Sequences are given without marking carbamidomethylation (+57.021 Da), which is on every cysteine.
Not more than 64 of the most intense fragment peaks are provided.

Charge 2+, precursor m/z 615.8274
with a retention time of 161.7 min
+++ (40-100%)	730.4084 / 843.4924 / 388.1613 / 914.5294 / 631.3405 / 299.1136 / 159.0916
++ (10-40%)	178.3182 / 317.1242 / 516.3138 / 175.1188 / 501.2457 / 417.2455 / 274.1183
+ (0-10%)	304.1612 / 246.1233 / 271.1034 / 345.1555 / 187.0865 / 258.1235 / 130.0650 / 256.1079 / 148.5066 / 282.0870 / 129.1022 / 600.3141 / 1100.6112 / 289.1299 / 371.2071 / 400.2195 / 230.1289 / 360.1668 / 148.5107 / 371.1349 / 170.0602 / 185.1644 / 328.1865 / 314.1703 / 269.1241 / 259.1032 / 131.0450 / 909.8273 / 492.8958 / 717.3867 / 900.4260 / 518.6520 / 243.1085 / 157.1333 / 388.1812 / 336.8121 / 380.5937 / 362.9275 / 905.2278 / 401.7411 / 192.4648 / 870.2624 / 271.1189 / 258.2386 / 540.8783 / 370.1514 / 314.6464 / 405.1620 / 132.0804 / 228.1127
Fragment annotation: 175.1188 (y_1), 304.1612 (y_2), 417.2455 (y_3), 516.3138 (y_4), 631.3405 (y_5), 730.4084 (y_6), 843.4924 (y_7), 914.5294 (y_8), 1100.6112 (y_9), 131.0450 (b_1), 317.1242 (b_2), 388.1613 (b_3), 501.2457 (b_4), 600.3141 (b_5), 400.2195 (y_3-NH3), 299.1136 (b_2-H2O), 370.1514 (b_3-H2O), 289.1299 (a_2), 360.1668 (a_3), 230.1289 (int WA-CO), 258.1235 (int WA), 314.1703 (int VDV), 328.1865 (int LVD), 371.2071 (int WAL), 159.0916 (immonium W)
Candidate sequences:
  [Carbamyl]-SWALVDVLER: highly likely, 90%
Formula: C55H87N15O17
Mass error: -0.2 ppm
Bond coverage: 9 of 9
Neutral mass: 1229.640 Da
Order not shown by the fragments: none

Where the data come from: The sample: organism: Homo sapiens; method: Orbitrap Fusion Lumos, trypsin digest, EThcD. The enzyme used for digestion was trypsin. For these spectra the fragmentation method was HCD.